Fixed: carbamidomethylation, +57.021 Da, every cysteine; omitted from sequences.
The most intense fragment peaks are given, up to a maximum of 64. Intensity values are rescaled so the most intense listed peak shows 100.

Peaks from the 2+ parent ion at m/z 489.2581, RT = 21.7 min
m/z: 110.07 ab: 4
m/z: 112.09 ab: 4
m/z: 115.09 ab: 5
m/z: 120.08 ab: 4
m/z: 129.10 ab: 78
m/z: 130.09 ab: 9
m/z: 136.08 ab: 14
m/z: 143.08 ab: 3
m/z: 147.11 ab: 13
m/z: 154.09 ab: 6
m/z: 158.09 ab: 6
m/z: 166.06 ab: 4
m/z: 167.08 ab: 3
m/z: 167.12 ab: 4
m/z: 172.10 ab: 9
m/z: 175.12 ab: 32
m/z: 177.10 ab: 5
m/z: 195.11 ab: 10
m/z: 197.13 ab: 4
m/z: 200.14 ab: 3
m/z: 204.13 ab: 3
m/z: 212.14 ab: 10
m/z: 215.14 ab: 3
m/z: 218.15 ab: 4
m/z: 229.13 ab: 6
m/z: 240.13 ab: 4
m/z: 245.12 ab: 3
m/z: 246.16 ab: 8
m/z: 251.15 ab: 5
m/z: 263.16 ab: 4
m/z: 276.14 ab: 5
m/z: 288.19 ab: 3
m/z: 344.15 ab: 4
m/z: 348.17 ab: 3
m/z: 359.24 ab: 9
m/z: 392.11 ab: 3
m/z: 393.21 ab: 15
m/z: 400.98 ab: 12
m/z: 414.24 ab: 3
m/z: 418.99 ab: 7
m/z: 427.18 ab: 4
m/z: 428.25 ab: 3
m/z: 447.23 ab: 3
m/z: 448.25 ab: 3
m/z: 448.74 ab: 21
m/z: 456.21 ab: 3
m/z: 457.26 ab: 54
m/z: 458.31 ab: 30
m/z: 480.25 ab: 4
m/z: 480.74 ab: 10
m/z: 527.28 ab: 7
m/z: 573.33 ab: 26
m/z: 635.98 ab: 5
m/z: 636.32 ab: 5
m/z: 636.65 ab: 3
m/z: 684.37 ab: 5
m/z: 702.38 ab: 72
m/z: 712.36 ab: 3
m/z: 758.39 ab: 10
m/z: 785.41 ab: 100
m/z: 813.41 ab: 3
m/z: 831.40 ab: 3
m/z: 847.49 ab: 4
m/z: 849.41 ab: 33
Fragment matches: 112.09 (immonium R-NH3); 158.09 (y1-NH3); 175.12 (y1); 212.14 (b2-CH4SO); 229.13 (y2-NH3); 246.16 (y2); 276.14 (b2); 344.15 (int EDV); 359.24 (y3); 392.11 (int M(ox)ED); 456.21 (b4-CH4SO); 457.26 (prec-CH4SO++); 458.31 (y4); 480.25 (prec-H2O++); 480.74 (prec-NH3++); 573.33 (y5); 684.37 (y6-H2O); 702.38 (y6); 785.41 (y7-CH4SO); 831.40 (y7-H2O); 849.41 (y7)
Top hit: KM(ox)EDVIAR (confident)
PTMs: oxidation on M2
Monoisotopic mass: 976.5012 Da
Share of listed intensity explained: 57%
Backbone bonds with an ion: 7 of 7
Species: Homo sapiens
Order not fixed by the main ion series: none

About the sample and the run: The biological material was derived from Homo sapiens. Recorded for this sample: clinical group: histologically normal; time: adult; material: frontal cortex; extract: basic reversed-phase peptide fractionation; method: basic reversed-phase fractionation, LTQ Orbitrap Elite; fraction: 11. The sample was digested using trypsin. MS2 fragmentation method: HCD.